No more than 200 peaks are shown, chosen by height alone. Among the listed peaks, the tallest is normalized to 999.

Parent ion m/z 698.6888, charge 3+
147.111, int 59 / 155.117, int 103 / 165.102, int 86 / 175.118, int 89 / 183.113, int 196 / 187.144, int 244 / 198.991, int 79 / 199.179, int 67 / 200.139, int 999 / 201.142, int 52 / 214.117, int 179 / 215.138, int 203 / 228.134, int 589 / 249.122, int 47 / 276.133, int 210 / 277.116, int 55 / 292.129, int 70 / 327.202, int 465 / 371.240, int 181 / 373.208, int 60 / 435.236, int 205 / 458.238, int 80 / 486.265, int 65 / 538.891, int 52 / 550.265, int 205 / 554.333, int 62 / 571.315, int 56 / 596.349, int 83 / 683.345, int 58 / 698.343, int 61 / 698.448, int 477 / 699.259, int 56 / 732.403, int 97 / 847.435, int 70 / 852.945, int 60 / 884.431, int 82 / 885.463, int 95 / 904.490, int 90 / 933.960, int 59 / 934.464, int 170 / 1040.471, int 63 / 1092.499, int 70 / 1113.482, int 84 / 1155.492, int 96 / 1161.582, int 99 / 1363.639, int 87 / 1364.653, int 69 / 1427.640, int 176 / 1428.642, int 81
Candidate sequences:
  NLVNLIGSKDEDFVDLM(+15.99)R [confident, 99%]
Monoisotopic mass: 2093.0463 Da | Mass error: -0.8 ppm | Intensity explained: 55% | Backbone bonds with an ion: 9 of 17 | Source protein: Citrate synthase, peroxisomal (CIT2, P08679) | Position in protein: 231-248 | Species: Saccharomyces cerevisiae | Precursor neutral mass: 2093.045 Da | Stretches of unproven order: N1-L2, N4-L5, G7-K9, E11-V14, L16-M17
Explained peaks:
175.118  y1
200.139  a2
201.142  a2 isotope
214.117  int. VN
228.134  b2
327.202  b3
371.240  y3-CH4SO
435.236  y3
486.265  y4-CH4SO
550.265  y4
554.333  b5
732.403  y6-CH4SO
884.431  y15++
933.960  y16++
1040.471  y8
1155.492  y9
1363.639  y12-CH4SO
1364.653  y12-CH4SO isotope
1427.640  y12
1428.642  y12 isotope

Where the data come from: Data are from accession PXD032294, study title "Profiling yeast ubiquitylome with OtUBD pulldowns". Biological source: Saccharomyces cerevisiae. Digestion was done with trypsin. The mass spectrometer was Q Exactive.